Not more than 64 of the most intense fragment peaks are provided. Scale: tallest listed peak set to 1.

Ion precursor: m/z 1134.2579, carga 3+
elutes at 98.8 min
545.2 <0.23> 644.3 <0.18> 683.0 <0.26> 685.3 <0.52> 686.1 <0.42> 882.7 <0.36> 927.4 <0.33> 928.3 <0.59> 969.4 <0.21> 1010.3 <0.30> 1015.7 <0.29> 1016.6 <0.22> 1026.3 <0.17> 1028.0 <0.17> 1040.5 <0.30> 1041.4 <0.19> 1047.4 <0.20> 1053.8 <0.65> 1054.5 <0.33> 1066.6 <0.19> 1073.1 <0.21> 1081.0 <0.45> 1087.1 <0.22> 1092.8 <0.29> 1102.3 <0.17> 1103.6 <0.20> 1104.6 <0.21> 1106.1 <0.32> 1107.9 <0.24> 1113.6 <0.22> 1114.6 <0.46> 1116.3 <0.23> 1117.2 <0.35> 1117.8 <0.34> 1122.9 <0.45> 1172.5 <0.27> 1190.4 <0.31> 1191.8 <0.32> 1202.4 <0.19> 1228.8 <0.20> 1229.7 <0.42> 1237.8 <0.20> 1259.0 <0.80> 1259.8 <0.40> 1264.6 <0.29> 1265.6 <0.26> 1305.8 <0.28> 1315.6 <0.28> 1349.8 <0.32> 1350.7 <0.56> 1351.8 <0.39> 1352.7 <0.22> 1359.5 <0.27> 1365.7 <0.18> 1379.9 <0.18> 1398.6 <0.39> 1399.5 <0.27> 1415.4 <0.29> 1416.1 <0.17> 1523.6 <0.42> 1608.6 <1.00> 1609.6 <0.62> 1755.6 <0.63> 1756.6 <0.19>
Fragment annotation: y7 at 685.3 | y9 at 927.4 | y10 at 1040.5 | y12 at 1264.6 | y19(2+) at 1010.3 | y22(2+) at 1190.4 | y23(2+) at 1259.0 | y24(2+) at 1315.6 | y25(2+) at 1350.7 | y26(2+) at 1415.4 | y28(3+) at 1015.7 | b22(2+) at 1237.8 | b12-NH3 at 1365.7 | b20-H2O(2+) at 1103.6 | b22-H2O(2+) at 1228.8 | b24-H2O(2+) at 1349.8 | y10 iso1 at 1041.4 | y12 iso1 at 1265.6
Possible peptides:
1) [Carbamidomethyl]-EGISQEALHTQMLTAVQEISHLIEPLASAAR: 0.30

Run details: Cleavage enzyme: trypsin. Ions fragmented via CID. The fragment scans are low resolution (about ±0.5 m/z).